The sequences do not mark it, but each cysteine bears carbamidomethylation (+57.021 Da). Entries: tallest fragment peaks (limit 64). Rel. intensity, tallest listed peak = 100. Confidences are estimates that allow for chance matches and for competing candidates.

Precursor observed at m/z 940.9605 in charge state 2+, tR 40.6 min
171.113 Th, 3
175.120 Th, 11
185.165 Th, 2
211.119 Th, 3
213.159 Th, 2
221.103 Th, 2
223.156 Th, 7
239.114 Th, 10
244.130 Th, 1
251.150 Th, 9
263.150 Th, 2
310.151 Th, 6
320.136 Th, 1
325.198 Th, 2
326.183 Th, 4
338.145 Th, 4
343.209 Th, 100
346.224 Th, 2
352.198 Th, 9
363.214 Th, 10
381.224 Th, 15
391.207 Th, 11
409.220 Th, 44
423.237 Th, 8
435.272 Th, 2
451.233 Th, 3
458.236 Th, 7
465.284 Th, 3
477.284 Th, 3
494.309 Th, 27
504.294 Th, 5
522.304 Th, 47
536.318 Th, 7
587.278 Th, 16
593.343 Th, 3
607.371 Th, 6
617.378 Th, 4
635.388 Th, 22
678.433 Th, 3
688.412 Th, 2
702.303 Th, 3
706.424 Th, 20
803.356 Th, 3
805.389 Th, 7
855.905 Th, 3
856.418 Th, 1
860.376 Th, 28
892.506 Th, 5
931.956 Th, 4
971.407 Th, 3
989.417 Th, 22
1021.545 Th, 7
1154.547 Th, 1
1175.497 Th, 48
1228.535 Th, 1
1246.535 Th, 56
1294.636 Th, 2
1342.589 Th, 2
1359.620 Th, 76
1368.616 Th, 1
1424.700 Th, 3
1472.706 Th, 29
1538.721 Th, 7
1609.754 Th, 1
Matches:
1. VATHILAWEGTDEDPAR: confident, 99%
Formula: C82H125N23O28 | Calculated mass: 1879.9064 Da | Error: +0.0 ppm | Explained intensity: 93% | Backbone bonds with an ion: 14 of 16 | Order taken from the database: V1-A2, P15-A16
Ion assignments: 171.11 b2, 175.12 y1, 211.12 int(TH-CO), 221.10 int(TH-H2O), 223.16 int(HI-CO), 239.11 int(TH), 251.15 int(HI), 310.15 int(ATH), 325.20 y3-H2O, 326.18 y3-NH3, 343.21 y3, 352.20 int(THI), 381.22 a4, 391.21 b4-H2O, 409.22 b4, 423.24 int(ATHI), 435.27 int(HILA), 458.24 y4, 465.28 int(THIL), 494.31 a5, 504.29 b5-H2O, 522.30 b5, 587.28 y5, 617.38 b6-H2O, 635.39 b6, 678.43 a7, 688.41 b7-H2O, 702.30 y6, 706.42 b7, 803.36 y7, 805.39 y14++, 855.91 y15++, 860.38 y8, 892.51 b8, 931.96 precursor-H2O++, 971.41 y9-H2O, 989.42 y9, 1021.55 b9, 1175.50 y10, 1246.54 y11, 1294.64 b12, 1342.59 y12-NH3, 1359.62 y12, 1472.71 y13, 1538.72 b14, 1609.75 y14

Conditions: Species sampled: Frankia alni ACN14a. Sample conditions: strain: ACN14a. Cleaved with trypsin. Spectra from Q Exactive.